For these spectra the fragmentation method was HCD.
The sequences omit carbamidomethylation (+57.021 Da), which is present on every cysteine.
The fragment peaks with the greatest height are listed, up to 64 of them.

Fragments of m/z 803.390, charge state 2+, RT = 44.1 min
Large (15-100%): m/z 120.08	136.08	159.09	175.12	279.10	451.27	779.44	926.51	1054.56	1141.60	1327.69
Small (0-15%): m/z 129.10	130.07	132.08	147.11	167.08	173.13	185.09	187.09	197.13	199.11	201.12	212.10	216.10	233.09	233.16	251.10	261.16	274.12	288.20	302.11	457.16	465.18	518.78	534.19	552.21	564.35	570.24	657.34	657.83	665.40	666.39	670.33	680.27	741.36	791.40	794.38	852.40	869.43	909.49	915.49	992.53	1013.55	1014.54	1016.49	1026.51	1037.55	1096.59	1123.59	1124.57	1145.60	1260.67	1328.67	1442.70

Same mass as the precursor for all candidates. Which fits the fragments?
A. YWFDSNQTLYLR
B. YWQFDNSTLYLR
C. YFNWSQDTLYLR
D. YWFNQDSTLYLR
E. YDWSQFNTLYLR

E, YDWSQFNTLYLR.

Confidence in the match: confident, 99%
Ions assigned:
120.08	Imm-F
136.08	Imm-Y
159.09	Imm-W
175.12	y1
216.10	internal SQ
251.10	a2
274.12	internal WS
279.10	b2
288.20	y2
302.11	internal DW
451.27	y3
465.18	b3
518.78	y8-H2O++
534.19	b4-H2O
552.21	b4
564.35	y4
665.40	y5
680.27	b5
779.44	y6
794.38	precursor-H2O++
909.49	y7-NH3
926.51	y7
1037.55	y8-NH3
1054.56	y8
1123.59	y9-H2O
1124.57	y9-NH3
1141.60	y9
1327.69	y10
1442.70	y11